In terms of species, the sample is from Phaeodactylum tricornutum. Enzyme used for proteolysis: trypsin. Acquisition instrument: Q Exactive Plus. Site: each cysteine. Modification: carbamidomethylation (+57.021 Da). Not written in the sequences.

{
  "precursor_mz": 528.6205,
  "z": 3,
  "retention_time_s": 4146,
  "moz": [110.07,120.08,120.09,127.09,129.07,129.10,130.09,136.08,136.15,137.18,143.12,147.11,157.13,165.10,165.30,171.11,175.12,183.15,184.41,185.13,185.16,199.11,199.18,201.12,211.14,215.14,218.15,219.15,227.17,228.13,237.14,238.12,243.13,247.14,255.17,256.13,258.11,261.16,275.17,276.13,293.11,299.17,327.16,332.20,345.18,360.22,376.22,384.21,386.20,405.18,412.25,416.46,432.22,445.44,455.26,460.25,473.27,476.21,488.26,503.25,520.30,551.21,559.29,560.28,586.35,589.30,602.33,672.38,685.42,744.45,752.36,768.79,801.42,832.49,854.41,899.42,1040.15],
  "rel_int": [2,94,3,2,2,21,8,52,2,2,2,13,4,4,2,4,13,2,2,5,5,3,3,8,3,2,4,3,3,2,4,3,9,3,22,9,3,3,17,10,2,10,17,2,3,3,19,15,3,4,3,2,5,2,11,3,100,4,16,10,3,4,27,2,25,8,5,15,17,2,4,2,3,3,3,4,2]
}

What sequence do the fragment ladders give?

For precursor m/z 528.6205 and charge 3+: neutral mass 1582.840 Da.

Series: y; read from: C-terminus; start: water plus a proton (19.018):
y1 147.11: +128.09 = K
y2 218.15: +71.04 = A
y3 275.17: +57.02 = G
y4 376.22: +101.05 = T
y5 473.27: +97.05 = P
y6 586.35: +113.08 = L/I
y7 685.42: +99.07 = V
y8 832.49: +147.07 = F
From the end of the y ladder to the whole peptide (MH+): 751.36 = residues left unassigned

The b ions, taken from the N-terminus, build up from a proton (1.007):
b2 185.13: +184.12 = a gap that fits A + L/I (order open)
b3 332.20: +147.07 = F
b4 460.25: +128.05 = Q
b5 589.30: +129.05 = E
b6 752.36: +163.06 = Y
b7 899.42: +147.06 = F

Sequence with mass gaps: <184.12>FQEYFVLPTGAK. Read L as L or I.

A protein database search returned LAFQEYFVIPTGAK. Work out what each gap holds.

LA accounts for the 184.12 gap (calc. 184.121).
Total: 1582.840 Da calculated, 1582.840 Da from the precursor.

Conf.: 99%
Matched peaks:
120.08  imm. F
129.07  GA internal
129.10  y1-H2O
130.09  y1-NH3
136.08  imm. Y
147.11  y1
157.13  a2
171.11  PT-CO internal
183.15  IP-CO internal
185.13  b2
199.11  PT internal
201.12  y2-NH3
211.14  IP internal
218.15  y2
219.15  FV-CO internal
228.13  y5-H2O 2+
237.14  y5 2+
238.12  PTG-H2O internal
247.14  FV internal
256.13  PTG internal
258.11  QE internal
275.17  y3
276.13  FQ internal
293.11  EY internal
332.20  b3
376.22  y4
405.18  FQE internal
455.26  y5-H2O
460.25  b4
473.27  y5
476.21  AFQE internal
586.35  y6
589.30  b5
685.42  y7
752.36  b6
832.49  y8
899.42  b7